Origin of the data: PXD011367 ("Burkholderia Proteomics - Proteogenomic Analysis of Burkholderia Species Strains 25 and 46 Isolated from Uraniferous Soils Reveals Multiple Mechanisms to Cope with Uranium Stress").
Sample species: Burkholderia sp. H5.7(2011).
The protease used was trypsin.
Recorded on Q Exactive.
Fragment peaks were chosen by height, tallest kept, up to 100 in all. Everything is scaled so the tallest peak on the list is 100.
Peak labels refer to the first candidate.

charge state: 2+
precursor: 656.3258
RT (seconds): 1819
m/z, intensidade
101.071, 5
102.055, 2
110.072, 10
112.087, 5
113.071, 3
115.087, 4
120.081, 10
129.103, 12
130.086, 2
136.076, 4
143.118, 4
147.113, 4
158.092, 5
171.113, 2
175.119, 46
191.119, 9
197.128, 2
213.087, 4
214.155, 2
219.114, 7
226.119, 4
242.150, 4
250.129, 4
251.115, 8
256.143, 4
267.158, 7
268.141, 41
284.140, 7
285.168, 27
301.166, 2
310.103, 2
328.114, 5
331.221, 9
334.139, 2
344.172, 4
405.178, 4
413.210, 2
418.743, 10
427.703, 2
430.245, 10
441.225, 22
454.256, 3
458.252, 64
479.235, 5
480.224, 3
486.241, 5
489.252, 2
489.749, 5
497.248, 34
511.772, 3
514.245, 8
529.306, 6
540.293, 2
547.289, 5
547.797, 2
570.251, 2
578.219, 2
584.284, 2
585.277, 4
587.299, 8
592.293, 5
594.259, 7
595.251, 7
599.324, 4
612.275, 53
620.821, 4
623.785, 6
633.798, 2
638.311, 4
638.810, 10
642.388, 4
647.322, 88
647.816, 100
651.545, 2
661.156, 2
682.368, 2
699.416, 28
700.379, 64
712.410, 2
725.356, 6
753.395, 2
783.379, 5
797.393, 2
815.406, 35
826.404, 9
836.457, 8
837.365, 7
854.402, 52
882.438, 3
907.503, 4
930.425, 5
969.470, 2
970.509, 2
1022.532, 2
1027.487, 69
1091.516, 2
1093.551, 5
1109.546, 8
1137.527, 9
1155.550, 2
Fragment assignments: 175.119 y1+ +R; 458.252 y3+ +PW; 587.299 y4+ +E; 700.379 y5+ +I; 815.406 y6+ +D; 930.425 y7+ +D; 1027.487 y8+ +P; 514.245 y8++; 285.168 b2+ +[+57.0215]-RA; 497.248 b4+ +PD; 612.275 b5+ +D; 725.356 b6+ +I; 854.402 b7+ +E; 427.703 b7++; 1137.527 b9+ +PW; 158.092 y1-NH3+; 344.172 y2-NH3+; 441.225 y3-NH3+; 682.368 y5-H2O+; 797.393 y6-H2O+; 267.158 b2-H2O+; 268.141 b2-NH3+; 479.235 b4-H2O+; 480.224 b4-NH3+; 594.259 b5-H2O+; 595.251 b5-NH3+; 826.404 a7+; 1109.546 a9+; 647.322 precursor-H2O++; 647.816 precursor-NH3++; 213.087 int PD; 256.143 int PW-CO; 284.140 int PW; 328.114 int PDD; 102.055 imm E; 112.087 imm R-NH3
Candidate peptides:
1) [+57.0215]-RAPDDIEPWR, probability 40%
2) [+57.0215]-RPADDIEPWR, probability 20%
3) RPAD[+57.0215]DIEPWR, probability 10%
Measured neutral mass: 1310.637 Da